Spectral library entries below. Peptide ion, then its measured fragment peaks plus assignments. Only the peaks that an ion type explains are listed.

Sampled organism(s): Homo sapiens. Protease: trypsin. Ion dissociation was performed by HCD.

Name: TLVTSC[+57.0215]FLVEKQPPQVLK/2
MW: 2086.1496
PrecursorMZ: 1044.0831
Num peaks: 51
101.0713 110 immonium Q
102.0557 19 immonium E
120.0811 117 immonium F
129.1025 341 y1-H2O+
130.0867 88 y1-NH3+
133.0432 94 immonium C(cam)
147.1129 143 y1+
171.0767 20 int. TS-H2O
173.1276 19 int. VT-CO
185.1644 18 int. LV-CO
187.1442 509 a2+
189.0865 22 int. TS
195.1133 51 int. PP
197.1289 26 b2-H2O+
198.1246 18 int. QP-CO
200.1396 18 int. QV-CO
201.1235 123 int. VT
213.1601 51 int. LV
215.1391 597 b2+
226.1188 183 int. QP
228.1341 23 int. QV
233.1644 23 int. FL-CO
242.1870 19 y2-H2O+
248.0713 44 int. SC[+57.0215]
260.1972 129 y2+
261.1597 18 int. FL
280.1118 20 int. C[+57.0215]F-CO
308.1057 20 int. C[+57.0215]F
314.2065 132 b3+
323.1716 158 int. QPP
325.1868 73 int. PQV
349.1186 20 int. TSC[+57.0215]
359.2657 60 y3+
395.1363 59 int. SC[+57.0215]F
415.2550 57 b4+
421.1889 82 int. C[+57.0215]FL
422.2405 201 int. PPQV
438.2739 23 int. PQVL
470.2987 23 y4-NH3+
484.2765 23 b5-H2O+
535.3237 143 int. PPQVL
584.3765 156 y5+
681.4294 999 y6+
792.4692 140 y7-NH3+
809.4941 25 y7+
904.4509 29 b8-H2O+
937.5774 72 y8+
1066.6278 140 y9+
1165.6838 89 y10+
1278.7698 58 y11+
1406.7367 27 b12+
Match confidence: near certain, 99%